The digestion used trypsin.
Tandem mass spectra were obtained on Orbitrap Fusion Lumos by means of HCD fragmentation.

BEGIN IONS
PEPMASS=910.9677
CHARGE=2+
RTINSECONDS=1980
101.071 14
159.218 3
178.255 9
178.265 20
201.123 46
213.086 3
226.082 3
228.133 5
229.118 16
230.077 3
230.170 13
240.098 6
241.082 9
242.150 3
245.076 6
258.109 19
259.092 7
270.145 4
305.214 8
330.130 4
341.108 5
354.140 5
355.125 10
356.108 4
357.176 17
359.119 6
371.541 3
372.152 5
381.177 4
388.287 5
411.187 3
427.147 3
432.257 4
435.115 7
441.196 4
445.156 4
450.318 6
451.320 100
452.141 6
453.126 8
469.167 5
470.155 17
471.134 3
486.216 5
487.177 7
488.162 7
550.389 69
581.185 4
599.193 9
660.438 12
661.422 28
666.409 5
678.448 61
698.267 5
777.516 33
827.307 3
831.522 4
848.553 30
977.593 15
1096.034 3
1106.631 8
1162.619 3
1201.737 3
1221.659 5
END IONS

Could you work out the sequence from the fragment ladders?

Taking the precursor at m/z 910.9677 with its charge of 2+, we get a neutral mass of 1819.921 Da.

The y ions, taken from the C-terminus, build up from water plus a proton (19.018):
y1 451.320: +432.302 = K(+304.21)
y2 550.389: +99.069 = V
y3 678.448: +128.059 = Q
y4 777.516: +99.068 = V
y5 848.553: +71.037 = A
y6 977.593: +129.040 = E
y7 1106.631: +129.038 = E
y8 1221.659: +115.028 = D
Delta (MH+ - last y): 599.27 = a stretch of undetermined residues

Beginning at a proton (1.007), read the b ions from the N-terminus:
b2 229.118: +228.111 = a gap consistent with D + L/I, or E + V, or M + P
b3 357.176: +128.058 = Q
b4 486.216: +129.040 = E

Across the two ladders, b 486.216 to the complement of y 1221.659: 114.06 = N

Putting the steps together: [228.111]QENDEEAVQVK(+304.21). This is not a full sequence.

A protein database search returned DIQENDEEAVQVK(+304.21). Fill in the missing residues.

The gap of 228.111 is DI, calculated 228.111.
The peptide's calculated mass is 1819.912 Da.

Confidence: 0.99
Annotated peaks:
y1	451.320
y2	550.389
y3	678.448
y4	777.516
y5	848.553
y6	977.593
y7	1106.631
y8	1221.659
b2	229.118
b3	357.176
b4	486.216
y3-H2O	660.438
y3-NH3	661.422
y5-NH3	831.522
b6-NH3	698.267
b7-NH3	827.307
a2	201.123
int. VQ	228.133
int. ND	230.077
int. QE-H2O	240.098
int. EE-H2O	241.082
int. IQ	242.150
int. DE	245.076
int. QE	258.109
int. EE	259.092
int. EEA	330.130
int. END-H2O	341.108
int. QEN-H2O	354.140
int. END	359.119
int. QEN	372.152
int. DEEA	445.156
int. QEND	487.177
int. ENDE	488.162
imm(Q)	101.071
tag ion	305.214